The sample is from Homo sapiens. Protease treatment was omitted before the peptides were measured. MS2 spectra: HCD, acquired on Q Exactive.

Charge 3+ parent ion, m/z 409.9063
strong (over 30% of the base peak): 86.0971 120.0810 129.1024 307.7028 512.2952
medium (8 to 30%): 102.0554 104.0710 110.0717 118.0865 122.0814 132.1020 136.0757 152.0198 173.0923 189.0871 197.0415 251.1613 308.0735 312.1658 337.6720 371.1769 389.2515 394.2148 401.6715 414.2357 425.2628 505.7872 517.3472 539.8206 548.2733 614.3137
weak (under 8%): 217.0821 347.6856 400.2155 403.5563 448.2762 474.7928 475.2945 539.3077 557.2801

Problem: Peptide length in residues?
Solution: A total of 11 residues.

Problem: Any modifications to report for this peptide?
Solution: No, none to report.

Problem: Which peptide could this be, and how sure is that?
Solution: AEKAVDPKTRL
Reliability: 99%

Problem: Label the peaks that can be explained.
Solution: 86.0971 L/I immonium | 102.0554 E immonium | 132.1020 y_1 | 173.0923 a_2 | 307.7028 y_5++ | 389.2515 y_3 | 400.2155 b_4 | 414.2357 int. KAVD | 517.3472 y_4 | 614.3137 b_6